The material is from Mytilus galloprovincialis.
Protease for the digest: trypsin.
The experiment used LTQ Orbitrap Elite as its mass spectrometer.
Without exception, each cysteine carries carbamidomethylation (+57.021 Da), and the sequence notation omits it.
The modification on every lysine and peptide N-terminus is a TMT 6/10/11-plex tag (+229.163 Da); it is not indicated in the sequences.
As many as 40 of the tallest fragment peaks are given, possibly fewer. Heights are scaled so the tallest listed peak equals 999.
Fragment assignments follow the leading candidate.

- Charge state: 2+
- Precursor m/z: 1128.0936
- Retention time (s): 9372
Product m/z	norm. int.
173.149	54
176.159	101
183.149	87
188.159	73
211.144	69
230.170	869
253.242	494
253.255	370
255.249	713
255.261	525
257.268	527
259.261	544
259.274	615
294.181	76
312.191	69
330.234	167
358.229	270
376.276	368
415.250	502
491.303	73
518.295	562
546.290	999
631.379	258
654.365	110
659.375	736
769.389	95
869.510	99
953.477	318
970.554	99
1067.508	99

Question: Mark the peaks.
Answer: int. LP-CO (183.149), int. LP (211.144), intact tag (230.170), int. PLT-H2O (294.181), int. PLT (312.191), a_1 (330.234), b_1 (358.229), y_1 (376.276), b_2 (415.250), y_2 (491.303), a_3 (518.295), b_3 (546.290), a_4 (631.379), y_3 (654.365), b_4 (659.375), y_4 (769.389), b_6 (869.510), y_6 (953.477), b_7 (970.554)

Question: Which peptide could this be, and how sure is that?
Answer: {"QGMLPLTFANPSDYDK": "99%"}

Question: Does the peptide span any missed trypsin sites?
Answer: No.

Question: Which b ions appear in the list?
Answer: b1, b2, b3, b4, b6 and b7.